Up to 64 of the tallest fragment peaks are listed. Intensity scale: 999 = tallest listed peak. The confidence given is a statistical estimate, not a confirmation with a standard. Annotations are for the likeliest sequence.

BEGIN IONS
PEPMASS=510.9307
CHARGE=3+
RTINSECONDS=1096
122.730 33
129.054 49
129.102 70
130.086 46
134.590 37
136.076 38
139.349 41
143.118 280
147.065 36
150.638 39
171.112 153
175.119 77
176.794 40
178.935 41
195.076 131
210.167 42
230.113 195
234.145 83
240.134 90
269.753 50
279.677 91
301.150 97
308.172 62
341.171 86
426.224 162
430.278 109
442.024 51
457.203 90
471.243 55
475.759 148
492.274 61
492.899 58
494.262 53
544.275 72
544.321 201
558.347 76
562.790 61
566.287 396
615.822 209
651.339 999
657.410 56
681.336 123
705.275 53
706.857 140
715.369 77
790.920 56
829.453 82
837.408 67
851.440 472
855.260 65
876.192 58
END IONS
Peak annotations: y1 +R (175.119) | y4 +NLR (558.347) | y4 2+ (279.677) | y9 2+ (566.287) | y10 2+ +V (615.822) | y11 2+ +A (651.339) | y12 2+ +Q (715.369) | b2 +TQ (230.113) | b3 +A (301.150) | y12-NH3 2+ (706.857) | internal NDNL (457.203)
Candidate: TQAVSWANDNLRR
Confidence: high
Modifications: none
Calculated mass: 1529.7699 Da
Backbone bonds with an ion: 6 of 12
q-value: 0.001
Species: Escherichia coli
Observed mass: 1529.770 Da
Stretches of unproven order: S5-D9, N10-R12

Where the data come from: The sample derives from Escherichia coli. The digesting enzyme was trypsin. The experiment used Orbitrap Fusion Lumos as its mass spectrometer.